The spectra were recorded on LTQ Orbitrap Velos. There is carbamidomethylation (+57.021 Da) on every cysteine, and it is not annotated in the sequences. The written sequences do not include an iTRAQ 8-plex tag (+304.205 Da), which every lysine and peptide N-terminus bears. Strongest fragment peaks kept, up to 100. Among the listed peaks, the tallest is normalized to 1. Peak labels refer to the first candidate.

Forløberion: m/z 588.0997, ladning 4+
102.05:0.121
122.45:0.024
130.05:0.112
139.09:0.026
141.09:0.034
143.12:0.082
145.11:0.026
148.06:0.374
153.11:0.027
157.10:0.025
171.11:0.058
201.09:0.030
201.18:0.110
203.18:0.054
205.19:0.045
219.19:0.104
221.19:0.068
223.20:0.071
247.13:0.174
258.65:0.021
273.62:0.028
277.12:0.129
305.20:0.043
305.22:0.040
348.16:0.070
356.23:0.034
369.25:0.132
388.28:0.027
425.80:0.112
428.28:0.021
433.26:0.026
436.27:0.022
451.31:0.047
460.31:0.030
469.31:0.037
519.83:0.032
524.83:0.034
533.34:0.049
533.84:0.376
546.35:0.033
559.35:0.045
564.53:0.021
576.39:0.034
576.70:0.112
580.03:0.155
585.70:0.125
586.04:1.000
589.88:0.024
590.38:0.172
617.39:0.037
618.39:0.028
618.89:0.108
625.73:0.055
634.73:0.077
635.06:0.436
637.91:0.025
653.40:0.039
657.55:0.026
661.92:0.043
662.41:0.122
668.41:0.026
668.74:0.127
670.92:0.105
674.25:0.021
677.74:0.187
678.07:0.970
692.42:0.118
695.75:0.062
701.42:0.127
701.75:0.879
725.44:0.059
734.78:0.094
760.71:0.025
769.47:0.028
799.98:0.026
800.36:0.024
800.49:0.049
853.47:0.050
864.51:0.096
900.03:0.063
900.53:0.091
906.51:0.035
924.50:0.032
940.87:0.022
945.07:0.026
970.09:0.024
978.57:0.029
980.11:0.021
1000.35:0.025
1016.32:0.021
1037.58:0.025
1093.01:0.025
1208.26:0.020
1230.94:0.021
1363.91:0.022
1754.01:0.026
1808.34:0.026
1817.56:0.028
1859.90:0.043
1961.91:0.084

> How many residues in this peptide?
13 residues.

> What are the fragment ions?
b8^3+ (586.04) | b10^3+ (678.07) | b11^3+ (701.75) | b9^3+ (635.06) | b4^2+ (533.84) | y1 (148.06) | y2 (247.13) | b5^2+ (590.38) | b1^2+ (369.25) | FE internal (277.12) | b7^2+ (662.41) | immonium E (102.05) | y1-H2O (130.05) | b2^2+ (425.80) | b6^2+ (618.89) | b12^3+ (734.78) | LG-CO internal (143.12) | FEA internal (348.16) | LG internal (171.11) | b7-H2O^2+ (653.40) | b3^2+ (469.31) | b4-H2O^2+ (524.83) | EA internal (201.09) | b3-H2O^2+ (460.31)

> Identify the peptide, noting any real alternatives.
KLSELGSKFEAVE, probability 99%

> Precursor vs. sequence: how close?
Error in ppm: -1.0 (calculated m/z 588.1003).

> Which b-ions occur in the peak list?
b1, b2, b3, b4, b5, b6, b7, b8, b9, b10, b11 and b12.

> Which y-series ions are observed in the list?
y1 and y2.